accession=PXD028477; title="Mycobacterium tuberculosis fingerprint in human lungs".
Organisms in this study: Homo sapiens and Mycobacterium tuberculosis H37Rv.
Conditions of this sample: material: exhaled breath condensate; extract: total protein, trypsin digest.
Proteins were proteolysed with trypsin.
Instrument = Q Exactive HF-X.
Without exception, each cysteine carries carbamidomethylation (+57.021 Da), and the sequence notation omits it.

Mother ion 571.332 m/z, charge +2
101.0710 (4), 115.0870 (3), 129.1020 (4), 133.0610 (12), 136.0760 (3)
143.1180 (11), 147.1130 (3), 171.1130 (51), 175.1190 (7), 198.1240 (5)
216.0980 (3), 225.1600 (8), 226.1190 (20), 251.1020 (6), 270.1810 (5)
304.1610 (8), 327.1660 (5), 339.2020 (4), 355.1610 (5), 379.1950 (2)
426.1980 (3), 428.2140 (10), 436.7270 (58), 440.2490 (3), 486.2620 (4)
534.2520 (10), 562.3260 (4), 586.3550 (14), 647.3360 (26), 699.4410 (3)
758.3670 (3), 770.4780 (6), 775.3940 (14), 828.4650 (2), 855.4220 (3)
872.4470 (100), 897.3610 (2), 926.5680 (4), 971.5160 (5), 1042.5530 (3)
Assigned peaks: a1 (101.0710), y1-18 (129.1020), y1 (147.1130), b2 (216.0980), b4-17 (355.1610), b5-17 (426.1980), precursor-18(2+) (562.3260), y6 (586.3550), y7 (699.4410), y8 (770.4780), y10 (926.5680)
Assignment: QSGVALPGSVVK
ID confidence: fairly confident
Competing matches: none
PTMs: none
Calculated monoisotopic mass: 1140.6503 Da
Share of listed intensity explained: 12%
Cleavages seen: 5 of 11
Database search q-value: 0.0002
Protein: Transcription elongation factor GreA (greA, P9WMT9)
Organism: Mycobacterium tuberculosis
Probable second peptide in the scan: VAVPQLTEER (2+), giving b2 (171.1130), y1 (175.1190), b3 (270.1810), y2 (304.1610), y4 (534.2520), y5 (647.3360), y6 (775.3940), y7 (872.4470), y8 (971.5160), y9 (1042.5530)